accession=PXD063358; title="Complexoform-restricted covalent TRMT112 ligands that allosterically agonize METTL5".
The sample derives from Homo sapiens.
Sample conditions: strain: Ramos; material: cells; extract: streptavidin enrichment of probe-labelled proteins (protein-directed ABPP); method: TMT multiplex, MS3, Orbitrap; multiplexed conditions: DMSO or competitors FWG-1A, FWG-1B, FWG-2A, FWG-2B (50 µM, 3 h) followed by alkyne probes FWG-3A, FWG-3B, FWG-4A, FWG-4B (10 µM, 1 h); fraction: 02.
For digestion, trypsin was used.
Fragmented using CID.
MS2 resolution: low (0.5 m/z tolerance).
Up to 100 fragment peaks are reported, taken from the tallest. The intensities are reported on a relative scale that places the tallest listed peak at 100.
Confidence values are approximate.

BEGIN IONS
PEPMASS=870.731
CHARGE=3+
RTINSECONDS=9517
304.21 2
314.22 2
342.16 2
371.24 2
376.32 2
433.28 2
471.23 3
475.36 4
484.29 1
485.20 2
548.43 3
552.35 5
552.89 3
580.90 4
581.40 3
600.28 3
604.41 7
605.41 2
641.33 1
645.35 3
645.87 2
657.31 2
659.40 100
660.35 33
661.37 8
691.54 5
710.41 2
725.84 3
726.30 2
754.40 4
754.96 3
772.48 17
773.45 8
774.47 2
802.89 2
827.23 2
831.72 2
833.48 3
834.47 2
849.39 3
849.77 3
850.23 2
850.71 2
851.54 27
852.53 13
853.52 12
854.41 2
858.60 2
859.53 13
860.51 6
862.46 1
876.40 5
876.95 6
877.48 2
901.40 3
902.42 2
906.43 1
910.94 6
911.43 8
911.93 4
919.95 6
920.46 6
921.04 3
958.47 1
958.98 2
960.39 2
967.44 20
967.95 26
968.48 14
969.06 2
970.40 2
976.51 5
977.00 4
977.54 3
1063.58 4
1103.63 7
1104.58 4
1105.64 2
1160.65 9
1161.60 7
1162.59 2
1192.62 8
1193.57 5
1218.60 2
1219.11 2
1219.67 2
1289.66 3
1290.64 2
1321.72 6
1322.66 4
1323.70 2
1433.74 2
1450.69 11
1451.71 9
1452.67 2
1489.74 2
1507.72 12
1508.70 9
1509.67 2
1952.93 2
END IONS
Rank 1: [TMTpro]-AVESC[Carbamidomethyl]PDEEEGPFSLPEEER
Confidence: 0.99
Modifications: a TMTpro tag on the N-terminus and carbamidomethylation on C5
Elemental formula: C104[13C]7H169N25[15N]2O43S
Matched intensity: 67%
Backbone bonds with an ion: 15 of 19
Order taken from the database: P6-D7, P12-F13, P16-E17, E19-R20
Peaks accounted for:
* 304.21 = y2
* 376.32 = b1
* 433.28 = y3
* 475.36 = b2
* 552.35 = y9++
* 580.90 = y10++
* 604.41 = b3
* 605.41 = b3 M+1
* 645.35 = y11++
* 659.40 = y5
* 660.35 = y5 M+1
* 691.54 = b4
* 725.84 = b10++
* 772.48 = y6
* 773.45 = y6 M+1
* 833.48 = b5-H2O
* 834.47 = b5-H2O M+1
* 851.54 = b5
* 852.53 = b5 M+1
* 859.53 = y7
* 860.51 = y7 M+1
* 876.40 = b13++
* 910.94 = b14-H2O++
* 919.95 = b14++
* 967.44 = b15-H2O++
* 976.51 = b15++
* 1063.58 = b7
* 1103.63 = y9
* 1104.58 = y9 M+1
* 1160.65 = y10
* 1161.60 = y10 M+1
* 1192.62 = b8
* 1193.57 = b8 M+1
* 1289.66 = y11
* 1290.64 = y11 M+1
* 1321.72 = b9
* 1322.66 = b9 M+1
* 1450.69 = b10
* 1451.71 = b10 M+1
* 1507.72 = b11
* 1508.70 = b11 M+1